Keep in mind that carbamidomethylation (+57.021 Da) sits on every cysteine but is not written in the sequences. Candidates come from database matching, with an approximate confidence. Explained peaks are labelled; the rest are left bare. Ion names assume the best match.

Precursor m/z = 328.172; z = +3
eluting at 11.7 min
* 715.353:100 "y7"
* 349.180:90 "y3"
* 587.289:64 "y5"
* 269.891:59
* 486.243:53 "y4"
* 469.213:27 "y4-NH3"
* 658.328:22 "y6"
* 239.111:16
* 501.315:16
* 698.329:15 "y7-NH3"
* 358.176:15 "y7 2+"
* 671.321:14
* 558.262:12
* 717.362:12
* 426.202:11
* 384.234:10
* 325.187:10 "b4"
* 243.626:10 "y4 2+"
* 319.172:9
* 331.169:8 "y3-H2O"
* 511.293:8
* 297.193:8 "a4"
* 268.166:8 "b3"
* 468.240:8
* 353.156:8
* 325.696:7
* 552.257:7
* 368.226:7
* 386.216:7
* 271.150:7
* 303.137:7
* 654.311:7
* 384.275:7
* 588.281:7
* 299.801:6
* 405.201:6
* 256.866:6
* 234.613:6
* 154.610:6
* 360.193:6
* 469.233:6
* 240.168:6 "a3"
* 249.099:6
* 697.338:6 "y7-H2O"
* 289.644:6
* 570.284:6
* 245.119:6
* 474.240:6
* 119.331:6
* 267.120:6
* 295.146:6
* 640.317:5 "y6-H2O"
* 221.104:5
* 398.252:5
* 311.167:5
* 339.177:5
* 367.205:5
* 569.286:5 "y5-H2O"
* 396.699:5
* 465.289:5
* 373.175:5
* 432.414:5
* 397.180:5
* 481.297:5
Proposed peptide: PGIGATHSSR [99%]
Bonds covered: 5 of 9; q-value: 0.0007; Taxon: Homo sapiens; Observed mass: 981.494 Da; Order not shown by the fragments: P1-I3, S8-R10

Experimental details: The sample originates from Homo sapiens. Recorded for this sample: strain: FreeStyle 293-F; material: cells; treatment: biotinylated GCGR agonist; dose: 1 µM; time: 10 min. The protease here was trypsin.